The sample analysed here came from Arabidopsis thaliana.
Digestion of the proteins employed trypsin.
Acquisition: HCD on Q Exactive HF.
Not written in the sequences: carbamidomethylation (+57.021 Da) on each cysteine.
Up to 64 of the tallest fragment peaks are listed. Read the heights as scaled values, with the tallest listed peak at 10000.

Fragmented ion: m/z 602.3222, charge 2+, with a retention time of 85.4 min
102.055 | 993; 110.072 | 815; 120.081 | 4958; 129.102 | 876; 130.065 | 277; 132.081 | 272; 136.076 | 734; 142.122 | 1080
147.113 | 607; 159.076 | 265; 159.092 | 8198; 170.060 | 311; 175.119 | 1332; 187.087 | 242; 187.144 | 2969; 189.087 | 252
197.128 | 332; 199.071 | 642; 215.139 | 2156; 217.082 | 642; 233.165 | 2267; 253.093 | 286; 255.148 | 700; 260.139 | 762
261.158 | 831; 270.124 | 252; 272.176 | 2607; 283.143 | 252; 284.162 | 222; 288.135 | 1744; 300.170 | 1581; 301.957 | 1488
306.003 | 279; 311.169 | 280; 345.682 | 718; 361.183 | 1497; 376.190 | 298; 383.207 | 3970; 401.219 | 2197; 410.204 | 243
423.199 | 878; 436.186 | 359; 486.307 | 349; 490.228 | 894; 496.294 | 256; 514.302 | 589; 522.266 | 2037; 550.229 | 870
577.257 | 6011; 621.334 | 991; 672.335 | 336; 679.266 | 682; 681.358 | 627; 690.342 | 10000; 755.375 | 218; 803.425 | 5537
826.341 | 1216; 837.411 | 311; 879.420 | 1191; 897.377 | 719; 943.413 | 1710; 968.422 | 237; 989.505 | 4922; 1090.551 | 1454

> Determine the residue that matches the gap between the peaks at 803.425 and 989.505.
The separation is 186.080, consistent with tryptophan (W) at residue mass 186.079.

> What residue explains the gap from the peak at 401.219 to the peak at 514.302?
That is a gap of 113.083, so it matches leucine or isoleucine (L/I) (residue mass 113.084).

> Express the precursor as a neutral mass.
With 1.00728 as the proton mass, (m/z − 1.00728) × 2 = 1202.630 Da.

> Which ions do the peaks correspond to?
175.119: y1 | 361.183: y3 | 490.228: y4 | 577.257: y5 | 690.342: y6 | 803.425: y7 | 989.505: y8 | 1090.551: y9 | 215.139: b2 | 401.219: b3 | 514.302: b4 | 672.335: y6-H2O | 197.128: b2-H2O | 383.207: b3-H2O | 496.294: b4-H2O | 187.144: a2 | 486.307: a4 | 189.087: int SE-CO | 199.071: int SE-H2O | 217.082: int SE | 260.139: int TW-CO | 270.124: int TW-H2O | 272.176: int WL-CO | 288.135: int TW | 300.170: int WL | 102.055: immonium E | 159.092: immonium W

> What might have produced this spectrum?
ITWLLSEGER
Match probability: 0.99
Probable second peptide in the scan: HDVAVVSEAAFENCEK, charge 3, m/z 602.28; its peaks: 147.113: y1 | 253.093: b2 | 423.199: b4 | 436.186: y3 | 522.266: b5 | 550.229: y4 | 621.334: b6 | 679.266: y5 | 826.341: y6 | 837.411: b8 | 897.377: y7